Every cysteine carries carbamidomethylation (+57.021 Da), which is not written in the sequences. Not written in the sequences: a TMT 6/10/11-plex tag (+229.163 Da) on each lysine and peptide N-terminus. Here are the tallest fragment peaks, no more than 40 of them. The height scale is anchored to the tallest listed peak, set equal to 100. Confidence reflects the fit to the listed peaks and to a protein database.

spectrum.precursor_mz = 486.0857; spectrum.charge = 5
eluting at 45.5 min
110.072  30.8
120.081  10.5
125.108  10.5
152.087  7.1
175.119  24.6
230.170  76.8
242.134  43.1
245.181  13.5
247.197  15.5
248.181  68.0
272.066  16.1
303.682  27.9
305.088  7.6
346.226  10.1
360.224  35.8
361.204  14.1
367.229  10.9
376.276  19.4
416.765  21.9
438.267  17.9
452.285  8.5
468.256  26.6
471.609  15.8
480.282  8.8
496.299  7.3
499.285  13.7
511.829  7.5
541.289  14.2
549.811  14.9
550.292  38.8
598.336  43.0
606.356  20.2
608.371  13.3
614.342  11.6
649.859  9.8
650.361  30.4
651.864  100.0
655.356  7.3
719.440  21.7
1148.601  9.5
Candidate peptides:
1. HAPALLALTNPTTNSYKR (prob. 99%)
Modifications: only the fixed ones | Theoretical neutral mass: 2425.3847 Da | Mass error: +3.0 ppm | Intensity explained: 42% | Measured neutral mass: 2425.392 Da | Residues the ladder does not order: P3-A4, L8-T9, T13-K17
Identified fragments: 110.072 = immonium H; 175.119 = y1; 230.170 = tag ion; 303.682 = b4++; 360.224 = b5++; 367.229 = b1; 416.765 = b6++; 438.267 = b2; 452.285 = b7++; 499.285 = y6++; 549.811 = y7++; 598.336 = y8++; 606.356 = b4; 655.356 = y9++; 719.440 = b5

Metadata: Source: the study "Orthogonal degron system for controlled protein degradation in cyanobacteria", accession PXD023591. Sample organism: Synechococcus elongatus PCC 7942 = FACHB-805. Sample details: strain: PCC 7942; method: TMT labelling, nanoLC-MS/MS Q Exactive HF-X, HCD DDA; mixed conditions: uninduced, 2 h induced, 4 h induced degron system (3 replicates each). The peptides result from digestion with trypsin.